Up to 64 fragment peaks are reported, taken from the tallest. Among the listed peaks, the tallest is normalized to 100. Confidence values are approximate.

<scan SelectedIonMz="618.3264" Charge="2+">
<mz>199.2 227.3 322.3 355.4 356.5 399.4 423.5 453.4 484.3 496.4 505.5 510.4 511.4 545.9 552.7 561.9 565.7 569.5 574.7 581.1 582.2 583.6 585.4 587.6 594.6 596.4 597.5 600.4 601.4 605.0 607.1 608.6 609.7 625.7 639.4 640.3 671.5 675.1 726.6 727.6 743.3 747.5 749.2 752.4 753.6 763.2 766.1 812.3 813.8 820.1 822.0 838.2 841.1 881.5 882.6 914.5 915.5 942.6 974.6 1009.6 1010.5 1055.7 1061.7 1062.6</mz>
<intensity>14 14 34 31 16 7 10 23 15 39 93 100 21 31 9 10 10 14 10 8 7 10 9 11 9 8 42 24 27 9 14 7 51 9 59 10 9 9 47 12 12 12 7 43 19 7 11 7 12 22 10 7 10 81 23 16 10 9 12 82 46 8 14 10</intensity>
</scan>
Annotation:
mz,ion
322.3,y2
453.4,y3
510.4,y4
639.4,y5
752.4,y6
881.5,y7
1009.6,y8
505.5,y8(2+)
561.9,y9(2+)
227.3,b2
355.4,b3
484.3,b4
597.5,b5
726.6,b6
914.5,b8
1061.7,b9
199.2,a2
569.5,a5
609.7,precursor-H2O(2+)
511.4,y4 isotope
640.3,y5 isotope
727.6,b6 isotope
753.6,y6 isotope
882.6,y7 isotope
915.5,b8 isotope
1010.5,y8 isotope
1062.6,b9 isotope
Peptide call: IIQELEGMFR
Confidence: 0.99
PTMs: none
Molecular formula: C55H90N14O16S
Theoretical neutral mass: 1234.6380 Da
Intensity explained: 68%
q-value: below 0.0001
Precursor neutral mass: 1234.638 Da
Order not shown by the fragments: none

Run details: Organisms in this study: Bathymodiolus thermophilus and Bathymodiolus azoricus. The sample: material: gill tissue. Protease used: trypsin. Fragment m/z values are accurate only to about 0.5.